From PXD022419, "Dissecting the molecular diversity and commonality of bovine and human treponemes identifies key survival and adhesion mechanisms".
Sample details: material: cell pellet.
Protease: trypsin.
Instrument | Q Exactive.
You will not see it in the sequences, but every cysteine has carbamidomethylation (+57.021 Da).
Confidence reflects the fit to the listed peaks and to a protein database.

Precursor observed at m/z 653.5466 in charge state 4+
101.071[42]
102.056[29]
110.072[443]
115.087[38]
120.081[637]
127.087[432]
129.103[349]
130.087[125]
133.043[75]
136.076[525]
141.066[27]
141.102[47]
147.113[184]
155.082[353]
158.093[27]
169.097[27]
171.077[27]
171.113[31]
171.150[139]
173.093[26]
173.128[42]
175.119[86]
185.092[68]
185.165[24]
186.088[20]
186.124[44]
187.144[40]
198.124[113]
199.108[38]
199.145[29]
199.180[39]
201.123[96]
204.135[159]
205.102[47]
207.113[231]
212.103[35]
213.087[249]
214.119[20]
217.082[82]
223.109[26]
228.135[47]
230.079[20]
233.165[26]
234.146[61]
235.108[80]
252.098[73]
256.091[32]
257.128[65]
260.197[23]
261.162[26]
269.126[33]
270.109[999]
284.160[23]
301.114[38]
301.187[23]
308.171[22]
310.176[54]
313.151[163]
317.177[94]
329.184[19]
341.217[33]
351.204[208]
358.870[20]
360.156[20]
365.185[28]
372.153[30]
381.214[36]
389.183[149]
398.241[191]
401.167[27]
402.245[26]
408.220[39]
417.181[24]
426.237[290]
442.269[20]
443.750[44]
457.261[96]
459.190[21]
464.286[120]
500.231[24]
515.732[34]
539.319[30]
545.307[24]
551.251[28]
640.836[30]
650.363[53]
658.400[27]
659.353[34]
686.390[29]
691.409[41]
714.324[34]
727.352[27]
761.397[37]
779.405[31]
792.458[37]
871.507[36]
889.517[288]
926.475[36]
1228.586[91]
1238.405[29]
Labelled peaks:
147.11: y1
234.15: y2
365.19: y3
551.25: y5
217.08: b2
129.10: y1-18
130.09: y1-17
401.17: b4-18
500.23: b5-18
120.08: imm F
133.04: imm C(cam)
136.08: imm Y
Proposed peptide: TDTTVLKDATDTAACDFAYADMSK (90%)
Modified residues: only the fixed ones
Elemental formula: C109H171N27O43S2
Monoisotopic mass: 2610.1465 Da
Explained intensity: 23%
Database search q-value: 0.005
Protein: BIG2 domain-containing protein (HMPREF9195_01118, A0AA87TEW6)
Protein positions: 525-548
Neutral mass: 2610.157 Da
Stretches of unproven order: T1-D2, T3-Y19, A20-D21
Probable co-eluting peptide: VYKETETALFETFINR [z=3] - y1 175.12, y3 402.25, y5 650.36, y6 779.41, y7 926.48